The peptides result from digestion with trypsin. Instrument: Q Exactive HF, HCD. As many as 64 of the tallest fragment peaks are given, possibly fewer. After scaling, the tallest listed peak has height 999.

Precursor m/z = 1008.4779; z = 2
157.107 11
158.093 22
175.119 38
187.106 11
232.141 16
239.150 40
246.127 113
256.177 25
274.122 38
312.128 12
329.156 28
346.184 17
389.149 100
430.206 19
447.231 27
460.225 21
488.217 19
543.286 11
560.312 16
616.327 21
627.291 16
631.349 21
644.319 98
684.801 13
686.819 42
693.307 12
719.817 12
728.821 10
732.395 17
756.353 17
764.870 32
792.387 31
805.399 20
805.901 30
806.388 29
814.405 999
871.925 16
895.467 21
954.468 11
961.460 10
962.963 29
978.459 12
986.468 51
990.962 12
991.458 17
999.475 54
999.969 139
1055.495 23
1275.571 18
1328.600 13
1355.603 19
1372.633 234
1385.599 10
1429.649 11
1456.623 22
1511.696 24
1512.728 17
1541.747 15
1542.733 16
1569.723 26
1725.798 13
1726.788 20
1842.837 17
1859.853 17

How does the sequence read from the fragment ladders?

The precursor appears at m/z 1008.4779 with charge 2+; its neutral mass is 2014.941 Da.

y series, reading in from the C-terminus, initial value water plus a proton (19.018):
y1 175.119: +156.101 = R
y2 232.141: +57.022 = G
y3 346.184: +114.043 = N
y4 447.231: +101.047 = T
y5 560.312: +113.081 = L/I
y6 631.349: +71.037 = A
y7 732.395: +101.046 = T
y8 895.467: +163.072 = Y
y9 1055.495: +160.028 = C(+57.02)
y11 1275.571: +220.076 = perhaps G + Y (order unknown)
y12 1372.633: +97.062 = P
Interval from the last y ion to the full peptide (MH+): 643.32 = a gap of unknown composition

b series, read from the N-terminus, starting from a proton (1.007):
b2 274.122: +273.115 = perhaps C(+57.02) + L/I, or S + W (order unknown)
b3 389.149: +115.027 = D
b4 488.217: +99.068 = V
b5 644.319: +156.102 = R
b? 961.460: +317.141 = a gap of unknown composition
b? 1385.599: +424.139 = a gap of unknown composition
b? 1456.623: +71.024 = A
b? 1569.723: +113.100 = L/I

The steps fix <273.115>DVRP<220.076>C(+57.02)YTALTNGR, where a mass stands for residues that they leave open. Leu and Ile weigh the same, so both are written L.

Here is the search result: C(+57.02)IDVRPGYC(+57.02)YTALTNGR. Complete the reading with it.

273.115 Da is C(+57.02)I, whose residues add up to 273.115.
220.076 Da is GY, whose residues add up to 220.085.
The whole peptide comes to 2014.935 Da, against 2014.941 measured.

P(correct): 99%
Ion assignments: 157.107 is y1-H2O | 158.093 is y1-NH3 | 175.119 is y1 | 232.141 is y2 | 246.127 is a2 | 256.177 is int(VR) | 274.122 is b2 | 329.156 is y3-NH3 | 346.184 is y3 | 389.149 is b3 | 430.206 is y4-NH3 | 447.231 is y4 | 460.225 is a4 | 488.217 is b4 | 543.286 is y5-NH3 | 560.312 is y5 | 616.327 is a5 | 627.291 is b5-NH3 | 631.349 is y6 | 644.319 is b5 | 686.819 is y12 2+ | 693.307 is b11 2+ | 719.817 is b12-H2O 2+ | 728.821 is b12 2+ | 732.395 is y7 | 756.353 is y13-NH3 2+ | 764.870 is y13 2+ | 805.399 is y14-H2O 2+ | 805.901 is y14-H2O 2+ isotope | 814.405 is y14 2+ | 871.925 is y15 2+ | 895.467 is y8 | 961.460 is b8 | 999.475 is precursor-H2O 2+ | 999.969 is precursor-NH3 2+ | 1055.495 is y9 | 1275.571 is y11 | 1355.603 is y12-NH3 | 1372.633 is y12 | 1385.599 is b11 | 1456.623 is b12 | 1511.696 is y13-NH3 | 1569.723 is b13 | 1725.798 is y15-NH3 | 1726.788 is y15-NH3 isotope